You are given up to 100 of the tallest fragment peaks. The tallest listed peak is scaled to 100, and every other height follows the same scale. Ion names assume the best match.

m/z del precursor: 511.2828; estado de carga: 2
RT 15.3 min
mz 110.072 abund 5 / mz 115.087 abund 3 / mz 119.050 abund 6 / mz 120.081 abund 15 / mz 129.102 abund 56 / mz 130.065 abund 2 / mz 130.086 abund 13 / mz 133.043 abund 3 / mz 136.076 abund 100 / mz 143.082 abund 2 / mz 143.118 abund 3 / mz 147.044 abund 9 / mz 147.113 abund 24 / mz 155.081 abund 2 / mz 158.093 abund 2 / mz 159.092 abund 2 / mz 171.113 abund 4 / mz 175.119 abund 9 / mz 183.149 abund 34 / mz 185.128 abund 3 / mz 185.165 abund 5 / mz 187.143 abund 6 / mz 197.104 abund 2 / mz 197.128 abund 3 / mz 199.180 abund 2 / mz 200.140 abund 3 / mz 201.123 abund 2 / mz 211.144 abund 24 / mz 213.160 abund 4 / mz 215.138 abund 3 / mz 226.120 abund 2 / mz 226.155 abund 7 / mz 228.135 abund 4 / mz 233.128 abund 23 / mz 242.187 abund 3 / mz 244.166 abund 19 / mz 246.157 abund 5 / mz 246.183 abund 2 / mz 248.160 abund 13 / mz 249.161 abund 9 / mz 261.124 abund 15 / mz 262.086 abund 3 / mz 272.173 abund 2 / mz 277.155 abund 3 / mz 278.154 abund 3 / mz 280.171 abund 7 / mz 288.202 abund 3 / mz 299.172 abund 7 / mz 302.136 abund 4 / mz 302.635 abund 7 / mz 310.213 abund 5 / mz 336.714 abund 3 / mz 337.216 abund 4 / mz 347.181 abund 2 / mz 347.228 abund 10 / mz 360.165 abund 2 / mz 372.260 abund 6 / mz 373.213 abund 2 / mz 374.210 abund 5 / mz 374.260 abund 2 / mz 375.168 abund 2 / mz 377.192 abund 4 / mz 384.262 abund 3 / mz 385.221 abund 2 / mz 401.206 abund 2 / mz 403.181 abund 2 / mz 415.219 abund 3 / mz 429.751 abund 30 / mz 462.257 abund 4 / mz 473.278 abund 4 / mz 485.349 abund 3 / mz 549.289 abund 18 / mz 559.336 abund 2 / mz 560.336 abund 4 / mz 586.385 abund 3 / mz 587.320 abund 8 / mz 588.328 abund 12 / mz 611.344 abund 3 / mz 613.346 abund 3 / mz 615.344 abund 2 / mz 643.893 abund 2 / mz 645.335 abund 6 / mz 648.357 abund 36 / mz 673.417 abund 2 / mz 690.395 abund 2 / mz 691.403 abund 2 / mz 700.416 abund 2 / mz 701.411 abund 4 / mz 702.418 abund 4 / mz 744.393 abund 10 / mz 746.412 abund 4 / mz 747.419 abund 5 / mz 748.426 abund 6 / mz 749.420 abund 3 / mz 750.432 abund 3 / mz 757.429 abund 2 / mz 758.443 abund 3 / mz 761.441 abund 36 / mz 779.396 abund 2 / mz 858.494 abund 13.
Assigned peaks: 129.102 is y1-H2O, 130.086 is y1-NH3, 136.076 is Imm-Y, 147.113 is y1, 183.149 is int. PL-CO, 185.165 is int. LV-CO, 201.123 is int. VT, 211.144 is int. PL, 213.160 is int. LV, 233.128 is a2, 248.160 is y2, 261.124 is b2, 302.136 is int. VSD, 310.213 is int. PLV, 347.228 is y3, 374.210 is b3, 401.206 is int. VSDV, 403.181 is int. SDVT, 415.219 is int. LVSD, 429.751 is y8^2, 462.257 is y4, 473.278 is b4, 549.289 is y5, 611.344 is int. PLVSDV, 648.357 is y6, 761.441 is y7, 858.494 is y8
Candidate: YPLVSDVTK - high
Mods: none
Mass error: +1.8 ppm
Intensity explained: 61%
Bond coverage: 8 of 8
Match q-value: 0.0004
Protein match: 2-Cys peroxiredoxin BAS1, chloroplastic (LOC100842398, I1IXL1)
Taxon: Brachypodium distachyon
Observed mass: 1020.551 Da

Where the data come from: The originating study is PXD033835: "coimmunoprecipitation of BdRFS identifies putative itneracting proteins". In terms of species, the sample is from Brachypodium distachyon. The protein sample was treated with trypsin for digestion. Fragmentation by HCD; spectra measured on Q Exactive HF.